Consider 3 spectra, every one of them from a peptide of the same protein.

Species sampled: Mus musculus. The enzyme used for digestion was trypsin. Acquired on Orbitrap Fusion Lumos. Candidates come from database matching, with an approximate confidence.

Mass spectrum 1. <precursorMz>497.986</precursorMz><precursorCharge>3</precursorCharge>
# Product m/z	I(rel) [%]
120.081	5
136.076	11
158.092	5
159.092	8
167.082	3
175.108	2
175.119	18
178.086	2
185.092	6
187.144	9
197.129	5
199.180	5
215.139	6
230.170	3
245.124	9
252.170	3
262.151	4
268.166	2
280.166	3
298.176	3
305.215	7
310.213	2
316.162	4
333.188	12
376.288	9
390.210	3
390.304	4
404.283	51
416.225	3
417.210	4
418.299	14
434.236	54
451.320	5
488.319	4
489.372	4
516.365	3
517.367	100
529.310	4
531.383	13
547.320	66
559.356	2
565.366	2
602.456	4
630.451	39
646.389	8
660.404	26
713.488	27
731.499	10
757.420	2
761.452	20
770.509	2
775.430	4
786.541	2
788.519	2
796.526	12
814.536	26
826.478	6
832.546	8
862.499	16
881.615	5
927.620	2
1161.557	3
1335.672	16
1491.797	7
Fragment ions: 517.367 b2 | 547.320 y5 | 434.236 y4 | 404.283 b1 | 630.451 b3 | 713.488 b4-H2O | 660.404 y6 | 814.536 b5-H2O | 761.452 y7 | 175.119 y1 | 862.499 y8 | 333.188 y3 | 731.499 b4 | 245.124 y2-NH3 | 376.288 a1 | 187.144 int(IT-CO) | 832.546 b5 | 305.215 cleaved tag | 215.139 int(IT) | 158.092 y1-NH3 | 197.129 int(IT-H2O) | 262.151 y2 | 316.162 y3-NH3 | 417.210 y4-NH3 | 602.456 a3 | 529.310 y5-H2O | 489.372 a2 | 416.225 y4-H2O | 927.620 b6-H2O
Leading candidate: [+304.2071]-VLITTLITASR (prob. 0.99)

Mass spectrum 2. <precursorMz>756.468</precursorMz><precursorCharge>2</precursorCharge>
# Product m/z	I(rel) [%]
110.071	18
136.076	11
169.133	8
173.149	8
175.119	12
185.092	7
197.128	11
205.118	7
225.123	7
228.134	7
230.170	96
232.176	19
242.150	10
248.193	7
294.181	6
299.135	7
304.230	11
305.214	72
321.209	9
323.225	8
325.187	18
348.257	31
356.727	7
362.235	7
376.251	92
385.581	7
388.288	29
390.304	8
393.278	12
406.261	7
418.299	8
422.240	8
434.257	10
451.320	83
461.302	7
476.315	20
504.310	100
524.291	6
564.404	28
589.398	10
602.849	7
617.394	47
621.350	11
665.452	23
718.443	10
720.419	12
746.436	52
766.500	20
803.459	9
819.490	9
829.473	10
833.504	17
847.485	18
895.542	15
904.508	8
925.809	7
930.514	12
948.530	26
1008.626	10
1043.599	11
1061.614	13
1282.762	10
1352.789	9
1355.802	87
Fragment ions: 504.310 b2 | 376.251 b1 | 451.320 y1 | 305.214 cleaved tag | 746.436 b4 | 617.394 b3 | 348.257 a1 | 564.404 y2 | 948.530 b6 | 665.452 y3 | 766.500 y4 | 476.315 a2 | 847.485 b5 | 895.542 y5 | 1061.614 b7 | 930.514 b6-H2O | 1043.599 b7-H2O | 242.150 int(QL) | 718.443 a4 | 589.398 a3 | 829.473 b5-H2O | 1008.626 y6 | 819.490 a5
Leading candidate: [+304.2071]-AQLETTLK[+304.2071] (prob. 0.99)

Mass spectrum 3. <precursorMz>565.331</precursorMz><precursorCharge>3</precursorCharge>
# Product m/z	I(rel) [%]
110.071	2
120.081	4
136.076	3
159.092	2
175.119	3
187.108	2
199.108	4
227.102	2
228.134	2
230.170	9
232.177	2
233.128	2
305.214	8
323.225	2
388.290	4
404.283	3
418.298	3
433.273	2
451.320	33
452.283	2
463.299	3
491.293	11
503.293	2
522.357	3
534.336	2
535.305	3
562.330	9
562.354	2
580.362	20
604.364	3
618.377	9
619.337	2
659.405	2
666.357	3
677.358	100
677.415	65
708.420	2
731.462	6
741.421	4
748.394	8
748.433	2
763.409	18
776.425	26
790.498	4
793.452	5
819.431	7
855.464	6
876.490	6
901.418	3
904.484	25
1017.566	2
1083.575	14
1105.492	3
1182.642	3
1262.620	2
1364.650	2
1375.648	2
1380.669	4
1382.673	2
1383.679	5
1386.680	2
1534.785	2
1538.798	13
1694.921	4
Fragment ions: 677.358 b3 | 677.415 y3 | 451.320 y1 | 776.425 b4 | 904.484 b5 | 580.362 y2 | 491.293 b1 | 562.330 b2 | 305.214 cleaved tag | 876.490 a5 | 199.108 int(PE-CO) | 790.498 y4 | 463.299 a1 | 748.433 a4 | 228.134 int(VQ) | 562.354 y2-H2O | 1017.566 b6 | 659.405 y3-H2O | 227.102 int(PE) | 534.336 a2 | 159.092 Imm-W
Leading candidate: [+304.2071]-WADVQLPEK[+304.2071] (prob. 0.99)

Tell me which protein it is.
Putative helicase MOV-10 (Mov10, P23249).

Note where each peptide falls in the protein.
WADVQLPEK (82-90), AQLETTLK (326-333), VLITTLITASR (619-629).

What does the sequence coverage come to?
Covered residues: 28/1004 (3%).